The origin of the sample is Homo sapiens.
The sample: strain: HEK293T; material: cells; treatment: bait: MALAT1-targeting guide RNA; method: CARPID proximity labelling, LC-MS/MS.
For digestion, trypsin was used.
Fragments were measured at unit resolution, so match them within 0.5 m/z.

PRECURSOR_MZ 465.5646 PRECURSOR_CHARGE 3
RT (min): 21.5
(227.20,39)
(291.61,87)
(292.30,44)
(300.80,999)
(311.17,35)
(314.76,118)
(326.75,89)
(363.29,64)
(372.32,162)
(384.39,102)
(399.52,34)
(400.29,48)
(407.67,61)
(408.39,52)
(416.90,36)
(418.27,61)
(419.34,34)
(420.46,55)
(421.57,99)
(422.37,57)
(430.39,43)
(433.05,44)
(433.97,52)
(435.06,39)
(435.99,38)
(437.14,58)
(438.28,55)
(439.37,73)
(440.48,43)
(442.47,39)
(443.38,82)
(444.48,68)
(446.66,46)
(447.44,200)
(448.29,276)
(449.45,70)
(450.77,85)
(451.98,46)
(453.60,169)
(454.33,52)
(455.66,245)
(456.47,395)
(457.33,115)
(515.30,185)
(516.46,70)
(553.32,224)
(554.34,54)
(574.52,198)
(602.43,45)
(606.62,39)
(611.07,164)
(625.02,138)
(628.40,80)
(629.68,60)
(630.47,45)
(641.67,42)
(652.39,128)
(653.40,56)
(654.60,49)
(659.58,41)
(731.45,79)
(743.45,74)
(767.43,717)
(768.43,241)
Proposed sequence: SSKDPIDVNYEK - very strong, 99%
Mods: none
Chemical formula: C60H95N15O23
Theoretical neutral mass: 1393.6725 Da
Precursor error: -0.4 ppm
Explained intensity: 36%
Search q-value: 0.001
Cleavage: one end was not made by the enzyme
Residues the ladder does not order: K3-D4, N9-E11
Identified fragments: 314.76 is b6^2; 326.75 is y5^2; 372.32 is b7^2; 384.39 is y6^2; 418.27 is b4; 515.30 is b5; 516.46 is b5 13C; 553.32 is y4; 554.34 is y4 13C; 611.07 is y10^2; 625.02 is b11^2; 628.40 is b6; 652.39 is y5; 653.40 is y5 13C; 743.45 is b7; 767.43 is y6; 768.43 is y6 13C